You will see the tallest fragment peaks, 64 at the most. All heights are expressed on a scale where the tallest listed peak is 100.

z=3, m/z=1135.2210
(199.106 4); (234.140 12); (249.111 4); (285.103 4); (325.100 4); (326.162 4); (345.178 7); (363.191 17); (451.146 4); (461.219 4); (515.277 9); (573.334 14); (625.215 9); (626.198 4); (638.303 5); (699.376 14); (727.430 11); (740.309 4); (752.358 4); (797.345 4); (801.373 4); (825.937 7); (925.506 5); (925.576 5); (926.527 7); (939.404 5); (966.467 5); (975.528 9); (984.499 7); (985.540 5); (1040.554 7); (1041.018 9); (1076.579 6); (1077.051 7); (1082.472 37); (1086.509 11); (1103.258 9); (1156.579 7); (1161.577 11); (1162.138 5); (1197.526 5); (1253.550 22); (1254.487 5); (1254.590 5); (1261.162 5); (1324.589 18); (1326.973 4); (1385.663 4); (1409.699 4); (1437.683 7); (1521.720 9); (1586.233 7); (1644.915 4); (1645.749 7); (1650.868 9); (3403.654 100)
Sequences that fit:
- LHTYVLPTPNDVQATSQTIAGNPTSGS[Phospho]PIESK (highly likely, 90%)
Modified residues: phosphorylation on S27 | Theoretical neutral mass: 3402.6344 Da | Matched intensity: 59% | Bond coverage: 11 of 31 | Precursor neutral mass: 3402.641 Da | Residues the ladder does not order: L1-L6, P7-T8, P9-T15, S16-T18, G21-N22, P23-S25, P28-I29, E30-K32
Peak labels: 345.178 [y3-H2O] | 363.191 [y3] | 573.334 [y5] | 699.376 [y7-H3PO4] | 727.430 [b6] | 740.309 [y6] | 797.345 [y7] | 825.937 [b15++] | 925.506 [b8] | 984.499 [y10-H3PO4] | 1040.554 [b19++] | 1082.472 [y10] | 1161.577 [b22++] | 1253.550 [y12] | 1324.589 [y13] | 1437.683 [y14] | 1521.720 [y15-NH3] | 1650.868 [b15] | 3403.654 [precursor]

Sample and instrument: Protease for the digest: trypsin. Source instrument: TripleTOF 5600.